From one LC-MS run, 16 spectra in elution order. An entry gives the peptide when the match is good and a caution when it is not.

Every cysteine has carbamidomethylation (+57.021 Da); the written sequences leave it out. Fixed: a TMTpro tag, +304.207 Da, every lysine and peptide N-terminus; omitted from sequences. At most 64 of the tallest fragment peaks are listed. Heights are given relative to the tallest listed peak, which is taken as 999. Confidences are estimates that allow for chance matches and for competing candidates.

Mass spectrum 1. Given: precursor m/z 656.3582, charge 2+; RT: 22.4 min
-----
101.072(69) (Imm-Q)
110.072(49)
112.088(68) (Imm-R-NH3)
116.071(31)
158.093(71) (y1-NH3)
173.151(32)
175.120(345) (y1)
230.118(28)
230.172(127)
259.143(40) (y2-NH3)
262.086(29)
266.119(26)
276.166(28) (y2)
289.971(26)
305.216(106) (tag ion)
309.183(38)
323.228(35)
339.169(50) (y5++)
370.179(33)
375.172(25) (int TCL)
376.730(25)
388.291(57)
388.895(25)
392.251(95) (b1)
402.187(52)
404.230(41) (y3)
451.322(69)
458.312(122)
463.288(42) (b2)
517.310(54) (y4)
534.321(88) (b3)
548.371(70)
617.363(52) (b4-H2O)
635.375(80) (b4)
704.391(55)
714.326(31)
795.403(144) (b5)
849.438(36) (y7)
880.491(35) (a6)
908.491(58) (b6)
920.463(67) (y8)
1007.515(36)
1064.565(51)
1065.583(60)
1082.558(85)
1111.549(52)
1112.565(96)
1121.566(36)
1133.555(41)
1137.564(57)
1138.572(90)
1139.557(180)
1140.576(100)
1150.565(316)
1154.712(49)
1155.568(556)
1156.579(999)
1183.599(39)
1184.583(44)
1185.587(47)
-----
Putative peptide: SAATCLQTR - very high, 99%
Bond coverage: 8 of 8

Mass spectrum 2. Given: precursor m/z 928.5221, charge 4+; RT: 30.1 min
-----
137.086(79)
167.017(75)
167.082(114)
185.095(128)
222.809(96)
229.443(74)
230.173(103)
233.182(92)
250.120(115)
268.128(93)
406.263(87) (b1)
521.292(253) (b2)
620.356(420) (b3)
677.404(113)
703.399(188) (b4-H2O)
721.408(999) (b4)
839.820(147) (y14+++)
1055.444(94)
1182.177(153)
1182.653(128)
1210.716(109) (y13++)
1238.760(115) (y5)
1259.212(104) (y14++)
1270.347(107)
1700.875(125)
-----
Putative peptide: TDVTPSTTSPPSYDSVTKPEKEK - high, 90%
Bond coverage: 7 of 22

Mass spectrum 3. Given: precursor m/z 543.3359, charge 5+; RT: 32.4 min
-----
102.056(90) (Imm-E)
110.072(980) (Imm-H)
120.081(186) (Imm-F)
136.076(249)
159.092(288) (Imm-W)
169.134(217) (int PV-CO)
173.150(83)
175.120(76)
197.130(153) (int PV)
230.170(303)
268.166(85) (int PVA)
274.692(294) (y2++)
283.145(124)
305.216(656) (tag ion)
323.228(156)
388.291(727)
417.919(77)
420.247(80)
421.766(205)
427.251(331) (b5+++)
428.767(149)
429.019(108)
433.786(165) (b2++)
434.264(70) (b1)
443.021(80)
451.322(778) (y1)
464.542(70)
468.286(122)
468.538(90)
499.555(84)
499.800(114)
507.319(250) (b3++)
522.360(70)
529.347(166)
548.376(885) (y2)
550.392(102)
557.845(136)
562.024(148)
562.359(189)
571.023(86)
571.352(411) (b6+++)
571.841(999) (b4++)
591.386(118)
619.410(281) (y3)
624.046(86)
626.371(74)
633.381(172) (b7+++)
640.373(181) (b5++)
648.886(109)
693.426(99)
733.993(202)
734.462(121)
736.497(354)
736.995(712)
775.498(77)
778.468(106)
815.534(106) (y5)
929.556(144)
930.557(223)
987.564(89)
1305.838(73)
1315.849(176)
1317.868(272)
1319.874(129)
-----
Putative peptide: EKFEHKWPVAPK - very high, 99%
Bond coverage: 10 of 11

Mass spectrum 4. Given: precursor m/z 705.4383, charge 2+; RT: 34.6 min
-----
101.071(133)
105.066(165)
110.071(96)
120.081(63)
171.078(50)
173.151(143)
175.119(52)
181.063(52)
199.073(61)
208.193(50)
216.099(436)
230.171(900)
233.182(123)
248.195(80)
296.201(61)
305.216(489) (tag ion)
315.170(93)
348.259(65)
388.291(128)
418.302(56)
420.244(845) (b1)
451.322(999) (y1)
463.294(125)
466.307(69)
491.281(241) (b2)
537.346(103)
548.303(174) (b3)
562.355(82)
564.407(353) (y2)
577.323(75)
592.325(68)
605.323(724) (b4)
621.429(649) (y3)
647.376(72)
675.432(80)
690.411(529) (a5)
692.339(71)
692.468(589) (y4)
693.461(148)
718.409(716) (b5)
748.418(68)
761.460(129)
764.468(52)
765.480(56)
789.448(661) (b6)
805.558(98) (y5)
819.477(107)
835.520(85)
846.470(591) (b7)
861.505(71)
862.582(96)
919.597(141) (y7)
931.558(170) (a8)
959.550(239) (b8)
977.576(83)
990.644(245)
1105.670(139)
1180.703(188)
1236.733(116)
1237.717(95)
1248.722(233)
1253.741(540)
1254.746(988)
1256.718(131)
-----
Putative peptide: DAGGIAGLK - very high, 99%
Bond coverage: 8 of 8

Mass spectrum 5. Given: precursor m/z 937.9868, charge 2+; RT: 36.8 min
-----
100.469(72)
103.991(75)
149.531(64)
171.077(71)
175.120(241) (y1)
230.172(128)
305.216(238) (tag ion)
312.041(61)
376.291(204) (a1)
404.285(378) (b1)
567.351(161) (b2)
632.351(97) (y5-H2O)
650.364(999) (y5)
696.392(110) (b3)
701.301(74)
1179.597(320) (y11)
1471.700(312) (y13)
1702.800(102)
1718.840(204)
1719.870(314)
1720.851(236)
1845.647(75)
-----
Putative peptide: VYEGGSNVDQFVTR - high, 90%
Bond coverage: 5 of 13

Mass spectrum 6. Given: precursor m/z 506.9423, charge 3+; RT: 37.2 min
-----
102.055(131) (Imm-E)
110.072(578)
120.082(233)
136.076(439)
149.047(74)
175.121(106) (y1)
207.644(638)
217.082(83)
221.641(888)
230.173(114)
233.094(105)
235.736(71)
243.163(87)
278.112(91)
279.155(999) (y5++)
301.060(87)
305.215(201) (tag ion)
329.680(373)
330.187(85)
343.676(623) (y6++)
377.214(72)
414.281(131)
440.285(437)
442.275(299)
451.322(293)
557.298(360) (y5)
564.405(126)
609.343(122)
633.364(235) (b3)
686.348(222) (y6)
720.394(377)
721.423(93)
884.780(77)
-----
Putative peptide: NVDTVEIPDGR - moderate, 70%; another sequence or form - very low, 30%

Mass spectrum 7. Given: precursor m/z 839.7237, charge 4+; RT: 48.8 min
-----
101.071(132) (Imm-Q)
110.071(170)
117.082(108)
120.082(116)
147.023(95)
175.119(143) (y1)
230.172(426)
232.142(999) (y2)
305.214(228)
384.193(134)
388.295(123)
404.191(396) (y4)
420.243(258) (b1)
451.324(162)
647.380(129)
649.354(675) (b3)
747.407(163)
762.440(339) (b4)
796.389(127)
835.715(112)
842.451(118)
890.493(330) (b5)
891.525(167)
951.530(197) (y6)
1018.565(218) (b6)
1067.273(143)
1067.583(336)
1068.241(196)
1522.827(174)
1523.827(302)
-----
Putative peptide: DTQLQQIVDKTIINADKDGDGR - high, 90%
Bond coverage: 9 of 21

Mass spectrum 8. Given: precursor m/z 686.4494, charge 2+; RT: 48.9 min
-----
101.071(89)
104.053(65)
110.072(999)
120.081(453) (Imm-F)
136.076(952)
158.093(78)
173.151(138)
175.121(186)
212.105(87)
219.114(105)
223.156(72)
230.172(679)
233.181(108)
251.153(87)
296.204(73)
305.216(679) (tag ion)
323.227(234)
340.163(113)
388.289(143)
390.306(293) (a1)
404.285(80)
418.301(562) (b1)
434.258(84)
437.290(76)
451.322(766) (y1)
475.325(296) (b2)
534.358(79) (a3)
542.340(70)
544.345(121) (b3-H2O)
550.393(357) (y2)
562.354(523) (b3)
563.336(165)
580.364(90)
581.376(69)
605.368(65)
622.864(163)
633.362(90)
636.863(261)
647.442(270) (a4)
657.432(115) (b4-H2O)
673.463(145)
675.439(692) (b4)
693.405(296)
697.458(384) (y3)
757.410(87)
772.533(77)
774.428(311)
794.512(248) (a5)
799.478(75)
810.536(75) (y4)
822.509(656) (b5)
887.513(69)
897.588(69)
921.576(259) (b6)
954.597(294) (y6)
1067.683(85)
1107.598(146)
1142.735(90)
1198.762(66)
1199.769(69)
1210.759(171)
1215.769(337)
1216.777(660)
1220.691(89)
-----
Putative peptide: LGSLFVK - very high, 99%
Bond coverage: 6 of 6

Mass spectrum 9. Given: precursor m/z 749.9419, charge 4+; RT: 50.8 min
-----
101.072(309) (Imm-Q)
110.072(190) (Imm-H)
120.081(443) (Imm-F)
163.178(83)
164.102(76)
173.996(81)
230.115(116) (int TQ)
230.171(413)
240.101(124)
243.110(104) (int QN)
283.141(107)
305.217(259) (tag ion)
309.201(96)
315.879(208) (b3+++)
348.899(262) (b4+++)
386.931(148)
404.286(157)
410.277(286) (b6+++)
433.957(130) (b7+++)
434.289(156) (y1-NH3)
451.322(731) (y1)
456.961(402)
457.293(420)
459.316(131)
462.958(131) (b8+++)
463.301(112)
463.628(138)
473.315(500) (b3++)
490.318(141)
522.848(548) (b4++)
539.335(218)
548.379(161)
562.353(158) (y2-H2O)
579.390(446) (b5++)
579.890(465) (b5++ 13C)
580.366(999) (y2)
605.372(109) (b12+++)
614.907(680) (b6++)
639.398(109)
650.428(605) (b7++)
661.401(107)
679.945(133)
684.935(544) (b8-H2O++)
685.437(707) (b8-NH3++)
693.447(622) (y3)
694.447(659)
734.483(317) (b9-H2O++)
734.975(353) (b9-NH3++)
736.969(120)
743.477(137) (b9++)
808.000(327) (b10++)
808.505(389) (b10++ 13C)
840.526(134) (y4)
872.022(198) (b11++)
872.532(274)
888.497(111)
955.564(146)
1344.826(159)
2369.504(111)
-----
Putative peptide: KAHVLAASVEQATQNFLEK - very high, 99%
Bond coverage: 14 of 18

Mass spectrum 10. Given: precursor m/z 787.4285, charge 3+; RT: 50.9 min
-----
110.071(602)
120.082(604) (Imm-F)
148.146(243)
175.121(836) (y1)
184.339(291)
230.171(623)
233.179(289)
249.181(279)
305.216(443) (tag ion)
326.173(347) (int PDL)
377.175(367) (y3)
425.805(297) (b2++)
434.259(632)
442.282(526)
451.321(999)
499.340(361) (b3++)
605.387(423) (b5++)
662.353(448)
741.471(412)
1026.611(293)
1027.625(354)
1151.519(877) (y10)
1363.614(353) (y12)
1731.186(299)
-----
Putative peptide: KLFPDLPFGNMDSDR - high, 90%
Bond coverage: 5 of 14

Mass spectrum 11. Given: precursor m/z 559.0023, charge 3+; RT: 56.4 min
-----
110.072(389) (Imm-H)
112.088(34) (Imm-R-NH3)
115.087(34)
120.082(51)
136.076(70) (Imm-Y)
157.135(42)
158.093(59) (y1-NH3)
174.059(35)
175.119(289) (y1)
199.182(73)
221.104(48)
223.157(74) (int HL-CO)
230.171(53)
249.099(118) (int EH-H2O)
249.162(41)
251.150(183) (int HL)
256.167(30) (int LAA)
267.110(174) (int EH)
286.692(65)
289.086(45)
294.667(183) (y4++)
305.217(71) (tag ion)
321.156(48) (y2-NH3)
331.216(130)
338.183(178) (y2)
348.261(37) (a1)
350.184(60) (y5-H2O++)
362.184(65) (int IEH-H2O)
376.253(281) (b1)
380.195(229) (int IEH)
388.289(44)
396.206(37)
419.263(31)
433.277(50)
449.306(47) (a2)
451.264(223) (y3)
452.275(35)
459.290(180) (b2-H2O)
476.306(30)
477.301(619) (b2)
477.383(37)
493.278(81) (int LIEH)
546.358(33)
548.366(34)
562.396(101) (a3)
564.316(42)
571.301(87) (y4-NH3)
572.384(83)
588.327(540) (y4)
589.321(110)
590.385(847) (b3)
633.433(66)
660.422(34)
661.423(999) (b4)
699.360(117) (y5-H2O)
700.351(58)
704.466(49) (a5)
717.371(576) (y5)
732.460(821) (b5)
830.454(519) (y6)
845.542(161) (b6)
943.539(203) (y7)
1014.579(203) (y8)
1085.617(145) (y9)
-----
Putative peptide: ATLAALIEHLYR - very high, 99%
Bond coverage: 11 of 11

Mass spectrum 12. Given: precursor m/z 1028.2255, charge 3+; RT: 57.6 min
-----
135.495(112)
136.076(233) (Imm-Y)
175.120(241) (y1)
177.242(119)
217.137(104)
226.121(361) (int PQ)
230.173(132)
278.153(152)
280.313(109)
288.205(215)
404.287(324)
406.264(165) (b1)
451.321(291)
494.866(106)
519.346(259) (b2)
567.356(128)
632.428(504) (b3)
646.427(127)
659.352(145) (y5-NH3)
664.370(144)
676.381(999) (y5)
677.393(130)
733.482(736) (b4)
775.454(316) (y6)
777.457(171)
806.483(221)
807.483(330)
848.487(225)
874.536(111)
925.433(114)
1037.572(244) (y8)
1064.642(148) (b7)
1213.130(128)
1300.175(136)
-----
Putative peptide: TILTPFSGPPTSQADLDYVVPQIYR - high, 90%
Bond coverage: 9 of 24

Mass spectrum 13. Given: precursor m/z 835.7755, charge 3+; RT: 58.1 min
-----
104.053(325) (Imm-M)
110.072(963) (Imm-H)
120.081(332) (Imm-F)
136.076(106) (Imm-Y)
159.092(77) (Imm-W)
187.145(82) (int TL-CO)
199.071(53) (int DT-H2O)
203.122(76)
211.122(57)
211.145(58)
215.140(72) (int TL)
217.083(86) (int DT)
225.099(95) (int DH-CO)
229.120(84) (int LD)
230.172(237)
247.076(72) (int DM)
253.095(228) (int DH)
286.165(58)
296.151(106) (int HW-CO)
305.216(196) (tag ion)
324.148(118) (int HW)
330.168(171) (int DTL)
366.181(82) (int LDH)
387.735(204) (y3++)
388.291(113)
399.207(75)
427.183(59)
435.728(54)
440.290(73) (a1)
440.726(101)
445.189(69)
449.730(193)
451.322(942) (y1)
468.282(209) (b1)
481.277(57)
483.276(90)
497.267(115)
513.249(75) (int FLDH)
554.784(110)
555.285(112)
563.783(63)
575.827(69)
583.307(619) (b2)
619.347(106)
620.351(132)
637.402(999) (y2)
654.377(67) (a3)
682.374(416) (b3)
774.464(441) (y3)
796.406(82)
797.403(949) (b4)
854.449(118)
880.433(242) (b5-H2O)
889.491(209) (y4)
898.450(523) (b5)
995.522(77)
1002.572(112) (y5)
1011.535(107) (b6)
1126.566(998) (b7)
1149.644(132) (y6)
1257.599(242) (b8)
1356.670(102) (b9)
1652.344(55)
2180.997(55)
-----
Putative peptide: YDVDTLDMVFLDHWK - very high, 99%
Bond coverage: 14 of 14

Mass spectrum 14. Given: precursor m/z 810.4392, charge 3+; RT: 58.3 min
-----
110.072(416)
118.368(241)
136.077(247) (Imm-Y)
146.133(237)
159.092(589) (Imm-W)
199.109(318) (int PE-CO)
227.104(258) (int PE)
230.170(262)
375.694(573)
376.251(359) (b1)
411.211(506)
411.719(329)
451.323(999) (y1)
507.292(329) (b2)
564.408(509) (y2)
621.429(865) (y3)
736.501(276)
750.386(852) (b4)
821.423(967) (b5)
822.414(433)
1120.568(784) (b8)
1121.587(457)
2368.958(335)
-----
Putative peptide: AMQDALADLPEWYGIK - very high, 99%
Bond coverage: 8 of 15

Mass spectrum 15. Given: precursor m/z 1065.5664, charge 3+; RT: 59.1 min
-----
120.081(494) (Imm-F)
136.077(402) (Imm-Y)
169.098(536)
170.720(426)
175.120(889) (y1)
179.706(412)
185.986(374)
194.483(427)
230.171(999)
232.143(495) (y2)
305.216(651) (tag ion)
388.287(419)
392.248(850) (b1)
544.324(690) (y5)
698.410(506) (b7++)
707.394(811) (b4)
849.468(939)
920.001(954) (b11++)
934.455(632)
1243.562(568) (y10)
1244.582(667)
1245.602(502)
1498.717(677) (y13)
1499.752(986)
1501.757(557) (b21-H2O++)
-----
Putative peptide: SISDKQQWDAAIYFMEEALQGR - high, 90%
Bond coverage: 9 of 21

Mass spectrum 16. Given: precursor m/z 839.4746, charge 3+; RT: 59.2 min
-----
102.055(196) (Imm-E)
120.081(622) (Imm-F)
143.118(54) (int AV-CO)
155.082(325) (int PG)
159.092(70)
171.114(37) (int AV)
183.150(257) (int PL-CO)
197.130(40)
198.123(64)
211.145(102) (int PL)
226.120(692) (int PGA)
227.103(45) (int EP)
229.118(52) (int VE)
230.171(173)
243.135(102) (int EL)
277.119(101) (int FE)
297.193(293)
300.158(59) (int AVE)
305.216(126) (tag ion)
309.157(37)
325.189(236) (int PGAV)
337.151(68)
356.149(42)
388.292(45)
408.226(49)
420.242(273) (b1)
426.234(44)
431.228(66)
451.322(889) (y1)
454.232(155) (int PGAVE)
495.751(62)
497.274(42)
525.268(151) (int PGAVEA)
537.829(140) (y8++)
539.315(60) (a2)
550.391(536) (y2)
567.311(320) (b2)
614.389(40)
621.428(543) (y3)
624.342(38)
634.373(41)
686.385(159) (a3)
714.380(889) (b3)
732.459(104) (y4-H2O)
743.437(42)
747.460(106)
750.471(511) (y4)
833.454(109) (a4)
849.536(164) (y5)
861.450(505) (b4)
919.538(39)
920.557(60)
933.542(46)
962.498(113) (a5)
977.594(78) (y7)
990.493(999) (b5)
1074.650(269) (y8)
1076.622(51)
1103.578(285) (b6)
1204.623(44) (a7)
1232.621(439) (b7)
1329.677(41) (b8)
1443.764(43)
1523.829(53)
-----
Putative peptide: DFFFELEPLPGAVEAVK - very high, 99%
Bond coverage: 15 of 16

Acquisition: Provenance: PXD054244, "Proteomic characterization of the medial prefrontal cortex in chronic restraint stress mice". This one is from Mus musculus. Sample details: material: medial prefrontal cortex. Digest: trypsin. The spectra were recorded on Orbitrap Fusion Lumos.